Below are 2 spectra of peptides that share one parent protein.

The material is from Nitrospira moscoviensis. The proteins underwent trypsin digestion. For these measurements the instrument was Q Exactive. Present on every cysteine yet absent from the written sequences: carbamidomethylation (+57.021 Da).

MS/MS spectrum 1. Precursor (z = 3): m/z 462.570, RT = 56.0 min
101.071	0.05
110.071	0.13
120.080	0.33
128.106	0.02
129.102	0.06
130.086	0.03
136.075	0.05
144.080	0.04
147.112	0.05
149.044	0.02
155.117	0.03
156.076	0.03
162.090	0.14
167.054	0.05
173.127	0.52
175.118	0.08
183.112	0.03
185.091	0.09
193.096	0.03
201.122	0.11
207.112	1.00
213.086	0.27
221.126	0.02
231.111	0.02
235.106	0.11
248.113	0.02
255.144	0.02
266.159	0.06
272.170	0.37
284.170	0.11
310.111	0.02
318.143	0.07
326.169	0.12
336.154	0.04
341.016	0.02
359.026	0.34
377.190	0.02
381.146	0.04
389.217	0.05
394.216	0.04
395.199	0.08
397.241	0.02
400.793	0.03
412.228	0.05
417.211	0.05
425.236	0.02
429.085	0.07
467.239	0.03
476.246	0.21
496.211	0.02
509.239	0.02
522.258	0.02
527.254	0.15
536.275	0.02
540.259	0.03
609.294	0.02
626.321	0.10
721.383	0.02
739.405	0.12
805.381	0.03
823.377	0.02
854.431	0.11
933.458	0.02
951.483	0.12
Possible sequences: {"SFTVPDLVDQHK": 0.99}
Fragment assignments: 147.112 y1, 284.170 y2, 412.228 y3, 527.254 y4, 626.321 y5, 739.405 y6, 854.431 y7, 951.483 y8, 476.246 y8²⁺, 235.106 b2, 336.154 b3, 129.102 y1-H2O, 130.086 y1-NH3, 266.159 y2-H2O, 394.216 y3-H2O, 395.199 y3-NH3, 509.239 y4-H2O, 609.294 y5-NH3, 467.239 y8-H2O²⁺, 318.143 b3-H2O, 417.211 b4-H2O, 207.112 a2, 173.127 int. TV-CO, 183.112 int. TV-H2O, 185.091 int. PD-CO, 201.122 int. TV, 213.086 int. PD, 326.169 int. PDL, 381.146 int. DQH, 425.236 int. VPDL, 540.259 int. PDLVD, 101.071 Imm-Q, 110.071 Imm-H, 120.080 Imm-F

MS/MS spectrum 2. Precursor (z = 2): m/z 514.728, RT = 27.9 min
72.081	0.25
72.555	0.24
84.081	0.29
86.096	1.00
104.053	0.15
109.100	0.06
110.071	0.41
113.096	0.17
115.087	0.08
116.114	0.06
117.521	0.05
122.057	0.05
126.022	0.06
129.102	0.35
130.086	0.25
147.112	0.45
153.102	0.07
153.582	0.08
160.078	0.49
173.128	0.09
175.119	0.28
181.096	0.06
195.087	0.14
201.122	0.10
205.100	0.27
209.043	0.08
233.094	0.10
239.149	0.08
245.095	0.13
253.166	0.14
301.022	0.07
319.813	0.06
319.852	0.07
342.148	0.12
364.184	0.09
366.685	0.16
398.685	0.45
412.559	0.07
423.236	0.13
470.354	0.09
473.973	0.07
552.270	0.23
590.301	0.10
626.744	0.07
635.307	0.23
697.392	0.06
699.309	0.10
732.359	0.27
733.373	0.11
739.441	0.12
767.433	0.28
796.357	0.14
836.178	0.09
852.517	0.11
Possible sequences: {"MTPM(ox)ETFR": 0.99}
Fragment assignments: 175.119 y1, 423.236 y3, 552.270 y4, 699.309 y5, 796.357 y6, 398.685 y6²⁺, 233.094 b2, 635.307 y5-CH4SO, 732.359 y6-CH4SO, 366.685 y6-CH4SO²⁺, 205.100 a2, 104.053 Imm-M

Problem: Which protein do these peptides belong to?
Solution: Heat shock protein, Hsp20 family (NITMOv2_2172, A0A0K2GCK4).

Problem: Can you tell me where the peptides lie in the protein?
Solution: MTPMETFR (6-13), SFTVPDLVDQHK (112-123).

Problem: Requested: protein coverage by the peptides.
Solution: The peptides include 20 of the 153 residues of the protein (13%).